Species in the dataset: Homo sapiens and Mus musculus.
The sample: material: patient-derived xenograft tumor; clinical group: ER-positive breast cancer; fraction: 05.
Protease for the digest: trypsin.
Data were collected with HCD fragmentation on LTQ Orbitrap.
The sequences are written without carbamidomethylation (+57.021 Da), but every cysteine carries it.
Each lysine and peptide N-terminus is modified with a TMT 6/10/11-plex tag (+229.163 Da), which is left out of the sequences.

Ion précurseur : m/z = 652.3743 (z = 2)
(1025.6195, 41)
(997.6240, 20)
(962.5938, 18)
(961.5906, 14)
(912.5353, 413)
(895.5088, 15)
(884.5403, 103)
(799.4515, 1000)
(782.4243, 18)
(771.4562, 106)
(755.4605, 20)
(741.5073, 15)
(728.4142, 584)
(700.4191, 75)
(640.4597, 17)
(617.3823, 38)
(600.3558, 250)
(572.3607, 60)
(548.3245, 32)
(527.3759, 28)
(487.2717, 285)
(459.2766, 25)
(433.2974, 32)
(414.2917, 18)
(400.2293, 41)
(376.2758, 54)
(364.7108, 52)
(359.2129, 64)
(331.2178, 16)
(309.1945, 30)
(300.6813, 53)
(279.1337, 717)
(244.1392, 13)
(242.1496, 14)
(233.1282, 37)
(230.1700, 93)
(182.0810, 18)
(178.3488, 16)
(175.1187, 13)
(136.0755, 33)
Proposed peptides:
- EQLQALIPY 99%
Modifications: only the fixed ones | Chemical formula: C58[13C]4H99N12[15N]O17 | Calculated monoisotopic mass: 1302.7386 Da | Precursor mass error: -3.5 ppm | Backbone bonds with an ion: 8 of 8 | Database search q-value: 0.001 | Order not fixed by the main ion series: none
Fragment ions:
m/z 799.4515: b5
m/z 279.1337: y2
m/z 728.4142: b4
m/z 912.5353: b6
m/z 487.2717: b2
m/z 600.3558: b3
m/z 771.4562: a5
m/z 884.5403: a6
m/z 230.1700: cleaved tag
m/z 700.4191: a4
m/z 359.2129: b1
m/z 572.3607: a3
m/z 1025.6195: b7
m/z 136.0755: imm Y
m/z 459.2766: a2
m/z 997.6240: a7
m/z 182.0810: y1
m/z 782.4243: b5-NH3
m/z 331.2178: a1
m/z 895.5088: b6-NH3
m/z 242.1496: int. QL